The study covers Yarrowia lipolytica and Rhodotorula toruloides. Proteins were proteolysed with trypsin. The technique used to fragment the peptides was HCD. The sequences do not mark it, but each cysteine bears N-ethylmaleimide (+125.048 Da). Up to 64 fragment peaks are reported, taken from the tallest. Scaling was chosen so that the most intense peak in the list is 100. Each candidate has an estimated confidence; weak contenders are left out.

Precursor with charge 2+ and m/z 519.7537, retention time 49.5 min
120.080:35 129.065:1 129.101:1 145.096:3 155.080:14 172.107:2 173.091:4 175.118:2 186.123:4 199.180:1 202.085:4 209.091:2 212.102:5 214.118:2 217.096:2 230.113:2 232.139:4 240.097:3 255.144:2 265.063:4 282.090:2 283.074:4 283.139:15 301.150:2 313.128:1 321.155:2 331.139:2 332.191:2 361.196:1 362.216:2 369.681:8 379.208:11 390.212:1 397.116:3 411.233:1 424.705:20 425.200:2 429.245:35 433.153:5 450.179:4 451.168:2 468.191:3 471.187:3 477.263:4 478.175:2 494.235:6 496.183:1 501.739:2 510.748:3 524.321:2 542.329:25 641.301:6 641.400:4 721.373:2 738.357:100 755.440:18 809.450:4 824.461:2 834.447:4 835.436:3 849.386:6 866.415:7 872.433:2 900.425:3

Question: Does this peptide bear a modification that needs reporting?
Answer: Modifications to report: none.

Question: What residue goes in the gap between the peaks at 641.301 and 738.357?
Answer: The separation is 97.056, consistent with proline (P) at residue mass 97.053.

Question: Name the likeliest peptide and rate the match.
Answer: ATQPFDFGR
Confidence in the match: 99%
Competing matches: -

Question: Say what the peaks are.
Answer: 120.08 immonium F, 145.10 a(2), 155.08 b(2)-H2O, 173.09 b(2), 175.12 y(1), 212.10 internal-TQ-H2O, 230.11 internal-TQ, 232.14 y(2), 283.14 b(3)-H2O, 301.15 b(3), 321.16 y(5)++, 361.20 y(3)-H2O, 369.68 y(6)++, 379.21 y(3), 424.71 y(7)-H2O++, 425.20 y(7)-NH3++, 494.24 y(4), 510.75 precursor-H2O++, 641.30 y(5), 738.36 y(6), 849.39 y(7)-NH3, 866.42 y(7)